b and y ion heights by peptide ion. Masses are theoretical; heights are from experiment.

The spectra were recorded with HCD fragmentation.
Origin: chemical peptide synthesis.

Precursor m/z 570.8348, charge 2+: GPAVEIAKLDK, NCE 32
147.113   190 "y1"; 155.081   609 "b2"; 226.119   969 "b3"; 262.140   140 "y2"; 325.187   150 "b4"
375.224   170 "y3"; 454.230   80 "b5"; 458.279   70 "y8++"; 493.798   30 "y9++"; 503.319   180 "y4"
542.324   200 "y10++"; 567.314   40 "b6"; 574.356   340 "y5"; 638.351   30 "b7"; 687.440   390 "y6"
766.446   10 "b8"; 816.483   999 "y7"; 879.530   60 "b9"; 915.551   509 "y8"; 986.588   430 "y9"

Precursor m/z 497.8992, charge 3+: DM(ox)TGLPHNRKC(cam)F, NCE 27
166.086   30 "y1"; 263.070   200 "b2"; 326.117   30 "y2"; 362.682   10 "y5++"; 364.117   30 "b3"
431.211   30 "y6++"; 454.212   30 "y3"; 479.737   450 "y7++"; 536.279   50 "y8++"; 564.790   420 "y9++"
615.314   999 "y10++"; 663.806   10 "b11++"; 724.356   30 "y5"; 958.468   30 "y7"

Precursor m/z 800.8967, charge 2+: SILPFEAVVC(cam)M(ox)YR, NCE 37
175.119   200 "y1"; 201.123   999 "b2"; 314.207   60 "b3"; 338.182   90 "y2"; 411.260   20 "b4"
485.218   60 "y3"; 644.297   30 "y10++"; 645.248   220 "y4"; 744.317   410 "y5"; 843.385   240 "y6"
914.422   340 "y7"; 1043.465   310 "y8"; 1190.533   190 "y9"; 1287.586   170 "y10"

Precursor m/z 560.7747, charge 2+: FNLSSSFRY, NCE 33
182.081   10 "y1"; 262.119   999 "b2"; 338.182   30 "y2"; 375.203   70 "b3"; 462.235   10 "b4"
485.251   50 "y3"; 572.283   140 "y4"; 659.315   480 "y5"; 746.347   769 "y6"; 859.431   509 "y7"
973.474   130 "y8"

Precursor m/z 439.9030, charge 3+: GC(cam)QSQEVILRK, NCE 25
147.113   20 "y1"; 218.059   300 "b2"; 265.195   30 "y4++"; 303.214   40 "y2"; 314.729   50 "y5++"
346.118   20 "b3"; 379.250   20 "y6++"; 416.298   130 "y3"; 433.150   20 "b4"; 443.279   40 "y7++"
486.795   460 "y8++"; 529.382   290 "y4"; 550.825   999 "y9++"; 561.209   10 "b5"; 628.450   120 "y5"
690.251   60 "b6"; 757.493   100 "y6"; 885.552   30 "y7"; 972.584   20 "y8"

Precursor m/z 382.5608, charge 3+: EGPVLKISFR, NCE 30
175.119   170 "y1"; 322.187   130 "y2"; 325.703   320 "y5++"; 382.245   190 "y6++"; 409.219   799 "y3"
431.779   160 "y7++"; 480.305   70 "y8++"; 508.816   30 "y9++"; 522.303   999 "y4"; 650.398   310 "y5"
763.482   160 "y6"; 862.551   30 "y7"

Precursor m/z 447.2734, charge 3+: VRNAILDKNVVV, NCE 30
118.086   729 "y1"; 217.155   120 "y2"; 221.132   110 "b4++"; 256.177   50 "b2"; 277.674   20 "b5++"
370.220   160 "b3"; 441.257   819 "b4"; 455.777   170 "b8++"; 512.799   859 "b9++"; 554.341   969 "b5"
558.361   20 "y5"; 562.333   999 "b10++"; 611.867   110 "b11++"; 667.425   420 "b6"; 673.388   80 "y6"
782.452   450 "b7"; 786.472   100 "y7"; 910.547   230 "b8"; 1024.590   30 "b9"

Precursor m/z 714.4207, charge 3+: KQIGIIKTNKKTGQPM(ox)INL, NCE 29
132.102   91 "y1"; 246.145   454 "y2"; 257.161   182 "b2"; 359.229   182 "y3"; 370.245   272 "b3"
540.350   182 "b5"; 603.317   454 "y5"; 653.434   182 "b6"; 769.972   999 "b14++"; 781.529   91 "b7"
886.509   363 "y16++"; 892.017   454 "b16++"; 943.051   545 "y17++"; 948.559   545 "b17++"; 1007.080   363 "y18++"
1017.540   91 "y9"

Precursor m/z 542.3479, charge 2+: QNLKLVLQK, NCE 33
147.113   999 "y1"; 243.109   558 "b2"; 275.171   536 "y2"; 356.193   273 "b3"; 364.755   95 "y6++"
388.255   810 "y3"; 405.266   42 "b7++"; 421.297   63 "y7++"; 478.319   168 "y8++"; 484.288   74 "b4"
487.324   505 "y4"; 597.372   158 "b5"; 600.408   725 "y5"; 696.440   242 "b6"; 728.503   673 "y6"
809.524   221 "b7"; 841.587   442 "y7"; 937.583   63 "b8"; 955.630   116 "y8"

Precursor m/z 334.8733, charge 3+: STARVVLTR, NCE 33
175.119   529 "y1"; 189.087   90 "b2"; 208.616   20 "b4++"; 258.150   20 "b5++"; 276.167   250 "y2"
372.248   60 "y6++"; 389.251   539 "y3"; 407.767   999 "y7++"; 416.225   260 "b4"; 458.290   509 "y8++"
488.319   320 "y4"; 515.294   90 "b5"; 587.388   370 "y5"; 614.362   30 "b6"

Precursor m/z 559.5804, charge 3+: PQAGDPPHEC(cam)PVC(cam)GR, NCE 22
226.119   140 "b2"; 297.156   30 "b3"; 400.688   20 "b8++"; 465.209   20 "b9++"; 469.204   340 "b5"
507.716   30 "y8++"; 545.225   30 "b10++"; 588.292   30 "y5"; 604.769   999 "y10++"; 690.793   90 "y12++"
726.311   480 "y13++"; 748.323   20 "y6"; 790.341   60 "y14++"; 877.365   20 "y7"